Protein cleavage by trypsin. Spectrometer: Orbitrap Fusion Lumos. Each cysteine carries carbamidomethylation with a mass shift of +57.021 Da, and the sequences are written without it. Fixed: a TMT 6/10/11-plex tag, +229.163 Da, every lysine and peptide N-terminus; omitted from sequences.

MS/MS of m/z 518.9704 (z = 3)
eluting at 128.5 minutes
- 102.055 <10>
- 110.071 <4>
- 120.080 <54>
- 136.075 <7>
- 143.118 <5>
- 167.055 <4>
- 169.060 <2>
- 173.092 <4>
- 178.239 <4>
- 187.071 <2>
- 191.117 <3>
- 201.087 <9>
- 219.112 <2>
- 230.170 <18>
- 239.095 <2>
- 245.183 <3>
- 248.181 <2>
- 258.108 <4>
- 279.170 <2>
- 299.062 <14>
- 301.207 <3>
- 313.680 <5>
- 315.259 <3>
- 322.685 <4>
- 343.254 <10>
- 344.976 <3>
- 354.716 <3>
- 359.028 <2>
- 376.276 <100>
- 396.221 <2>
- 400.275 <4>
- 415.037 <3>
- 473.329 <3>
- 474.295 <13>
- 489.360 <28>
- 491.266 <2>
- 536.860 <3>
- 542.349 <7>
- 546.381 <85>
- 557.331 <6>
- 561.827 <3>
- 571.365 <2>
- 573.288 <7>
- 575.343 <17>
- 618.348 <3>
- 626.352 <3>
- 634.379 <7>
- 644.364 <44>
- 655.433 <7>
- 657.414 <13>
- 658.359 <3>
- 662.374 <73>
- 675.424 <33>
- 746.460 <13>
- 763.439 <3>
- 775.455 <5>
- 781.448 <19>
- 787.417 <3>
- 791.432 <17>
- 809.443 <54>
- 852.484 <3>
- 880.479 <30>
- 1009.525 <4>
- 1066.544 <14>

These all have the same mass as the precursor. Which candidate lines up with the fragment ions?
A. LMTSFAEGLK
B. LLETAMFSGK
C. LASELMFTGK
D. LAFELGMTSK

Answer: A

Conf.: secure
Fragment ions: imm E at 102.055, imm F at 120.080, int. EG-H2O at 169.060, int. AE-CO at 173.092, int. EG at 187.071, int. FA-CO at 191.117, int. AE at 201.087, int. FA at 219.112, cleaved tag at 230.170, y2++ at 245.183, int. AEG at 258.108, a1 at 315.259, b1 at 343.254, y1 at 376.276, b2 at 474.295, y2 at 489.360, y3 at 546.381, b3-H2O at 557.331, b3 at 575.343, a4 at 634.379, b4-H2O at 644.364, y4-H2O at 657.414, b4 at 662.374, y4 at 675.424, y5 at 746.460, a5 at 781.448, b5-H2O at 791.432, b5 at 809.443, a6 at 852.484, b6 at 880.479, b7 at 1009.525, b8 at 1066.544